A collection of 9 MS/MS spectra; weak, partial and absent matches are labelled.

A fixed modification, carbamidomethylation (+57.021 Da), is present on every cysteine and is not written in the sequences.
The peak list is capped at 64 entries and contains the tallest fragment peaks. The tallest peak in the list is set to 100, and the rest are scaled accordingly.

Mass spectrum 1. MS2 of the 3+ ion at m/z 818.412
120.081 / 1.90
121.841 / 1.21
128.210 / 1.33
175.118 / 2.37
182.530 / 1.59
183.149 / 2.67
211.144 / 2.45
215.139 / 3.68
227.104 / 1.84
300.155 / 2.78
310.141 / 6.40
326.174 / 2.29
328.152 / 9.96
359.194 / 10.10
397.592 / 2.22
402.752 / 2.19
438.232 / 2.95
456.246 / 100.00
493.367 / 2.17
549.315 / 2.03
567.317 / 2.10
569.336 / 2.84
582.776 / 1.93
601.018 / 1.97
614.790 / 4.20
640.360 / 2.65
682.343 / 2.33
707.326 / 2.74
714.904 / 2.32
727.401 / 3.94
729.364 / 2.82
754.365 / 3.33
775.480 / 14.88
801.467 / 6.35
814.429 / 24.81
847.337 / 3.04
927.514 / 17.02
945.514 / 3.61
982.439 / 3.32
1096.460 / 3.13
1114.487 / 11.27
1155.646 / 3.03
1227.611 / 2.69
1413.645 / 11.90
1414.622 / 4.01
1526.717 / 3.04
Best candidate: ELGGPLDCGTNLADLLSSALPPDK (99%)
Formula: C105H173N27O38S | Monoisotopic mass: 2452.2156 Da | Intensity explained: 73% | Bonds covered: 13 of 23 | Protein: E3 ubiquitin-protein ligase UNKL isoform X1 (LOC113492193, A0A7E5VAM7)
Explained peaks:
183.15  PL-CO internal
211.14  PL internal
215.14  a2
300.16  b3
310.14  PPD internal
326.17  PLD internal
359.19  y3
438.23  y4-H2O
456.25  y4
567.32  b6
569.34  y5
640.36  y6
682.34  b7
727.40  y7
814.43  y8
927.51  y9
982.44  b10-H2O
1096.46  b11-H2O
1114.49  b11
1155.65  y11
1413.65  b14
1526.72  b15

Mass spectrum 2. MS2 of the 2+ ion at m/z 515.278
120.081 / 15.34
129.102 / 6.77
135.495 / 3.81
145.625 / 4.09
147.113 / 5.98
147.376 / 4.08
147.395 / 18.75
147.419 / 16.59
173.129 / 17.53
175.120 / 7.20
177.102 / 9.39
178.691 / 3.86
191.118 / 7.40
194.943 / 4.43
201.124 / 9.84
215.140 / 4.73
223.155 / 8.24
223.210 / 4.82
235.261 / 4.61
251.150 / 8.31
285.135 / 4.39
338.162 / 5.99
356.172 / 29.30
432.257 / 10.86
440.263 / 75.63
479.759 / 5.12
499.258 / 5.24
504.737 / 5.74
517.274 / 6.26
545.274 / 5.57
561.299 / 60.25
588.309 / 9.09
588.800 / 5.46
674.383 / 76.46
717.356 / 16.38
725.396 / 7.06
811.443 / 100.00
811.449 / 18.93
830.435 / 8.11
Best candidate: AFHLEVASR (99%)
Formula: C46H72N14O13 | Monoisotopic mass: 1028.5403 Da | Intensity explained: 55% | Bonds covered: 6 of 8
Explained peaks:
120.08  imm(F)
175.12  y1
191.12  a2
223.16  HL-CO internal
251.15  HL internal
285.14  FH internal
338.16  b3-H2O
356.17  b3
432.26  y4
479.76  y8++
561.30  y5
674.38  y6
811.44  y7

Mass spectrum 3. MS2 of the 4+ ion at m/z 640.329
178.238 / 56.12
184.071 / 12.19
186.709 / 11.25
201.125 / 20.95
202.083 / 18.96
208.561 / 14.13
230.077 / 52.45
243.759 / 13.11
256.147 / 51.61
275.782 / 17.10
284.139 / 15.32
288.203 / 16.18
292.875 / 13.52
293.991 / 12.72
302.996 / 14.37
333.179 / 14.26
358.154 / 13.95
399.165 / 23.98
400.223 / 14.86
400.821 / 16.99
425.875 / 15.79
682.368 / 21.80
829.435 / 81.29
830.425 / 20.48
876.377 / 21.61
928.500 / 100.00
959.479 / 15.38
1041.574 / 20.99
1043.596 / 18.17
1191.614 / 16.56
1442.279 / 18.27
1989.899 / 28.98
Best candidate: NDVSLLGM(ox)DKEDALIVFEQHIR (90%)
Formula: C111H180N30O37S | Monoisotopic mass: 2557.2846 Da | Intensity explained: 39% | Bonds covered: 6 of 21
Explained peaks:
202.08  a2
230.08  b2
288.20  y2
682.37  y5
829.44  y6
928.50  y7
1041.57  y8

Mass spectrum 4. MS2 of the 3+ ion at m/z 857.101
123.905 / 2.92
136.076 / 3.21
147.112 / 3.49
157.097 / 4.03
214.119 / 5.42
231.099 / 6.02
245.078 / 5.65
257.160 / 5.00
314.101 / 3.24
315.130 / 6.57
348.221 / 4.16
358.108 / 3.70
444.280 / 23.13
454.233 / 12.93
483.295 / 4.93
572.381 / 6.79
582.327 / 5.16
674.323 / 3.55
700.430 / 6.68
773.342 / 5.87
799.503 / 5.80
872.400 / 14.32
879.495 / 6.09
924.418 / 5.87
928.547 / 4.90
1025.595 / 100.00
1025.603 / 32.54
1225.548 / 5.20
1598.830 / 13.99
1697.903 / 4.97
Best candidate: VGGAEETEVVSEDELPEVQKPSIK (99%)
Formula: C110H181N27O43 | Monoisotopic mass: 2568.2807 Da | Intensity explained: 55% | Bonds covered: 12 of 23
Explained peaks:
147.11  y1
157.10  b2
214.12  b3
231.10  ET internal
245.08  ED internal
257.16  QK internal
315.13  GGAE internal
444.28  y4
454.23  PEVQ internal
572.38  y5
582.33  PEVQK internal
700.43  y6
773.34  b8
799.50  y7
872.40  b9
928.55  y8
1025.60  y9
1598.83  y14
1697.90  y15

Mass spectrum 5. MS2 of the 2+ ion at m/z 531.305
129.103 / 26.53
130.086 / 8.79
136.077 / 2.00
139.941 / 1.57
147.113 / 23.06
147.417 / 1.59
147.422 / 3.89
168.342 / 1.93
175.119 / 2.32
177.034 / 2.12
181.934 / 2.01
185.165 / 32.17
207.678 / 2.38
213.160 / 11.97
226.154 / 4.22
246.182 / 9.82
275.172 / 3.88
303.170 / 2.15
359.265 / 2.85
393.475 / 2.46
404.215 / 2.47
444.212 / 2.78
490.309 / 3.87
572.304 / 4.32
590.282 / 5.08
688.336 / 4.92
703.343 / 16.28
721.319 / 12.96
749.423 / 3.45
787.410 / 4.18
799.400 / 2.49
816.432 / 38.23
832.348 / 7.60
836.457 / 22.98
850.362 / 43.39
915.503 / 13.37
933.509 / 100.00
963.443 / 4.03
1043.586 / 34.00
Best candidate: KPSTSAMLVK (99%)
Formula: C46H84N12O14S | Monoisotopic mass: 1060.5951 Da | Intensity explained: 69% | Bonds covered: 7 of 9 | Protein: DNA polymerase (LOC113492873, A0A7E5VDK4)
Explained peaks:
129.10  y1-H2O
130.09  y1-NH3
147.11  y1
185.17  LV-CO internal
213.16  LV internal
226.15  b2
246.18  y2
359.27  y3
444.21  PSTSA internal
490.31  y4
572.30  b6
703.34  b7
749.42  y7
799.40  b8-NH3
816.43  b8
836.46  y8
915.50  b9
933.51  y9

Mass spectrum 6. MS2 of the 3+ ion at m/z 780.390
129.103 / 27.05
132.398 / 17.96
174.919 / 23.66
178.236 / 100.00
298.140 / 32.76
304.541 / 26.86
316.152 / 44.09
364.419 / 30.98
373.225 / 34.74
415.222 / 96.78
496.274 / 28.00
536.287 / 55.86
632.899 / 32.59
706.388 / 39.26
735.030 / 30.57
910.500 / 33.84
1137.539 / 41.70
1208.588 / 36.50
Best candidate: VDTVVVGQVM(ox)SASQTDGIYTPR (90%)
Formula: C99H163N27O36S | Monoisotopic mass: 2338.1475 Da | Intensity explained: 56% | Bonds covered: 7 of 21 | Protein: 3-ketoacyl-CoA thiolase, mitochondrial (LOC113502224, A0A7E5WFP5)
Explained peaks:
298.14  b3-H2O
316.15  b3
373.23  y3
415.22  b4
496.27  b5-H2O
536.29  y4
706.39  y6
1137.54  y10
1208.59  y11

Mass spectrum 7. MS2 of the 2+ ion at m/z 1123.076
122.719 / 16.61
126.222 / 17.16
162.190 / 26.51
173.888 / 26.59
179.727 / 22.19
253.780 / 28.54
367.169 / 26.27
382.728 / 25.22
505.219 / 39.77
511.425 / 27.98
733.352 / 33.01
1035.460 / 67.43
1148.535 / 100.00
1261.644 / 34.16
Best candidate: EAILDLESLILGGSTDIDNEK (60%)
Explained peaks:
505.22  y4
1035.46  y10
1148.54  y11
1261.64  y12

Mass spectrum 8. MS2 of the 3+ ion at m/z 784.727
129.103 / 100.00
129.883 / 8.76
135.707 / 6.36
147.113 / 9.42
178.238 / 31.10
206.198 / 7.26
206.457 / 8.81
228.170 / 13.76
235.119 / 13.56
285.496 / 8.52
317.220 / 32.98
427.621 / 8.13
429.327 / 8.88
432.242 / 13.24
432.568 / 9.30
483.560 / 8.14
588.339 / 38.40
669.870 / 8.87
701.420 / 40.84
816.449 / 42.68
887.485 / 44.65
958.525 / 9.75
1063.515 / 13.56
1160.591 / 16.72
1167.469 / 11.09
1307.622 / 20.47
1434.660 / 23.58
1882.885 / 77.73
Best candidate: VKLEPHSQSGEDSAADLGVDGIK (99%)
Formula: C99H162N28O38 | Monoisotopic mass: 2351.1605 Da | Intensity explained: 74% | Bonds covered: 12 of 22 | Protein: Collagen alpha-1(I) chain-like isoform X1 (LOC113498103, A0A7E5VZS5)
Explained peaks:
129.10  y1-H2O
147.11  y1
228.17  b2
235.12  PH internal
317.22  y3
432.24  y4
588.34  y6
701.42  y7
816.45  y8
887.49  y9
958.53  y10
1160.59  y12
1307.62  b12
1882.89  y19

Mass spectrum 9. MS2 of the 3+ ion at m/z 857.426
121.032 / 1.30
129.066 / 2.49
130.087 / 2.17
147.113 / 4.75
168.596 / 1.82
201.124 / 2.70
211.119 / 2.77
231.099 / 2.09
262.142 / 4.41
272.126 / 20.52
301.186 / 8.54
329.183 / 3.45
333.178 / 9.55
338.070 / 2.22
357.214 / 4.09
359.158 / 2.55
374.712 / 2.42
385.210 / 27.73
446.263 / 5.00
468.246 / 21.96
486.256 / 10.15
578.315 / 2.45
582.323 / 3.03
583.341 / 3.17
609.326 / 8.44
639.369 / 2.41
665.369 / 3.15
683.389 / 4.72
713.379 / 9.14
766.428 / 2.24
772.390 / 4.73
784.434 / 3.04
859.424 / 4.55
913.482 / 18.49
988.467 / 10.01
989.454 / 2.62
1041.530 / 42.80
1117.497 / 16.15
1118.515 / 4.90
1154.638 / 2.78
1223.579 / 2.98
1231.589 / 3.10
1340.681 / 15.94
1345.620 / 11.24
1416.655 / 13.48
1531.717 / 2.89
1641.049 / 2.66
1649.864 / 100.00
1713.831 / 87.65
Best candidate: SRAPGLTTEQIADIEESYYIADK (99%)
Formula: C112H176N28O41 | Monoisotopic mass: 2569.2548 Da | Intensity explained: 35% | Bonds covered: 16 of 22 | Protein: Glutathione S-transferase 1-like (LOC113494907, A0A7E5VLP0)
Explained peaks:
130.09  y1-NH3
147.11  y1
262.14  y2
333.18  y3
359.16  TEQ internal
446.26  y4
609.33  y5
665.37  b7-H2O
683.39  b7
766.43  b8-H2O
772.39  y6
784.43  b8
859.42  y7
913.48  b9
988.47  y8
1041.53  b10
1117.50  y9
1340.68  b13
1345.62  y11
1416.66  y12

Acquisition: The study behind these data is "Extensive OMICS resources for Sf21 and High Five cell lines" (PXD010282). Species listed for the study: Spodoptera frugiperda and Trichoplusia ni. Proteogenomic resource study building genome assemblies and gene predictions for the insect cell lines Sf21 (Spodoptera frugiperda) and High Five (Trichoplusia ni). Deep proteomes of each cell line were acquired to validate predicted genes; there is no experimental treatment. Protease used: trypsin. Charge deconvolution was applied to those fragments whose charge was readable.